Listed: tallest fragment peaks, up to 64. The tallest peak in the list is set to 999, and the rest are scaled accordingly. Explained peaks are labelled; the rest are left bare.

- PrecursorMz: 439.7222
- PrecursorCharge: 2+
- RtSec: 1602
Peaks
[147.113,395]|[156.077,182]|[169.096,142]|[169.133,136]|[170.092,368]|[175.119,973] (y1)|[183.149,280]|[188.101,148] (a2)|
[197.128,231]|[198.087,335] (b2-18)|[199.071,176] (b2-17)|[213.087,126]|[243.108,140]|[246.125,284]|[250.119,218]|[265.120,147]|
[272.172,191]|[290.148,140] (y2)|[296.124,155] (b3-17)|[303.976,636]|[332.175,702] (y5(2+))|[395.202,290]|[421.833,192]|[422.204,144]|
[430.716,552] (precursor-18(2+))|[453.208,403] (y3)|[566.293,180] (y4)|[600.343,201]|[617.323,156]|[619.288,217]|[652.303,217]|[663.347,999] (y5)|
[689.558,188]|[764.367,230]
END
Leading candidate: QSPLYDR
Assignment confidence: 99%
Elemental formula: C38H59N11O13; Calculated mass: 877.4294 Da; Error: +0.5 ppm; Matched intensity: 47%; Cleavages seen: 5 of 6; Protein match: Xyloside xylosyltransferase 1 (XXYLT1, Q1RMU6); Residues: 302-308; Taxon: Bos taurus; Neutral mass: 877.430 Da

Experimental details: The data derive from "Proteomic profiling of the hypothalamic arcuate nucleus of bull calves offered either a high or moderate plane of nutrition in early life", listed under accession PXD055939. The origin of the sample is Bos taurus. Recorded for this sample: material: hypothalamic arcuate nucleus. The protease here was trypsin. Acquisition: HCD on Q Exactive HF.